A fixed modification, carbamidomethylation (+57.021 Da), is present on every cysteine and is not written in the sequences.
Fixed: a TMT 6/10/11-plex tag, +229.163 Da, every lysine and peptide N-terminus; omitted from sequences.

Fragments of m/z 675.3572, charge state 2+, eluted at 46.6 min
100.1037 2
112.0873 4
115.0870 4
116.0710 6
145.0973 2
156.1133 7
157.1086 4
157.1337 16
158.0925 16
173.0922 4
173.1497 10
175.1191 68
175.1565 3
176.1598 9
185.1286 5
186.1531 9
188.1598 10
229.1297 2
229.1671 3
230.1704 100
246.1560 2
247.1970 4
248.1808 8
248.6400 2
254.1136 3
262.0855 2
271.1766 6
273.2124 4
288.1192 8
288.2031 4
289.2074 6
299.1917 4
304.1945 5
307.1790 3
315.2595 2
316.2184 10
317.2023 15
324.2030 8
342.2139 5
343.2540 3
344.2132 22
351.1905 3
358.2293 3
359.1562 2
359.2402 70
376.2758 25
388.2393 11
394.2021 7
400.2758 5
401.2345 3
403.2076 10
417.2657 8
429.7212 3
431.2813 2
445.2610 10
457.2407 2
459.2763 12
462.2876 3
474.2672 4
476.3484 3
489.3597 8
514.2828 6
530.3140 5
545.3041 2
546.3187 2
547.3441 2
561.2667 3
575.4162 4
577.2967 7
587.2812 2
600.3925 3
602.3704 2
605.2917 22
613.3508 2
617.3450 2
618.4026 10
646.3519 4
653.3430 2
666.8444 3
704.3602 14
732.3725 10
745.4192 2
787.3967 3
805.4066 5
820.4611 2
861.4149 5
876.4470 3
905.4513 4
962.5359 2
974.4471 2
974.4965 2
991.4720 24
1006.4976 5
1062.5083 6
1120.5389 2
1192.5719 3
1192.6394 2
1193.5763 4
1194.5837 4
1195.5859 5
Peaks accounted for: 112.0873 imm(R-NH3), 145.0973 int TA-CO, 157.1086 y1-H2O+, 157.1337 int AI-CO, 158.0925 y1-NH3+, 173.0922 int TA, 175.1191 y1+, 185.1286 int AI, 230.1704 cleaved tag, 262.0855 int TC, 271.1766 y2-NH3+, 288.1192 int TAD, 288.2031 y2+, 316.2184 a1+, 342.2139 y3-NH3+, 344.2132 b1+, 359.1562 int TADA, 359.2402 y3+, 417.2657 a2+, 445.2610 b2+, 457.2407 y4-NH3+, 474.2672 y4+, 545.3041 y5+, 577.2967 a3+, 587.2812 b3-H2O+, 605.2917 b3+, 646.3519 y6+, 666.8444 prec-NH3++, 704.3602 b4+, 745.4192 y7+, 787.3967 b5-H2O+, 805.4066 b5+, 876.4470 b6+, 905.4513 y8+, 974.4471 b7-NH3+, 991.4720 b7+, 1006.4976 y9+, 1062.5083 b8+
Proposed sequence: NTCVTADAIR, firm, 99%
Formula: C52[13C]4H97N16[15N]O19S
Share of listed intensity explained: 60%
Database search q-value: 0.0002
Protein match: Uncharacterized protein (EMIHUDRAFT_243741, R1E6A7)
Position in protein: 197-206
Precursor neutral mass: 1348.700 Da
Order not shown by the fragments: none
Probably co-isolated: SAAASDELK/2 at m/z 675.39, with 376.2758 y1+, 388.2393 b2+, 459.2763 b3+, 489.3597 y2+, 530.3140 b4+, 617.3450 b5+, 618.4026 y3+, 732.3725 b6+, 820.4611 y5+, 861.4149 b7+, 962.5359 y7+, 974.4965 b8+

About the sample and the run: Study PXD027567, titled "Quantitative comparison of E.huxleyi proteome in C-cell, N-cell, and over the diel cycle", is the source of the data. This sample is of Emiliania huxleyi origin. Cleavage enzyme: trypsin. Spectra were acquired by HCD fragmentation; the instrument was Q Exactive HF.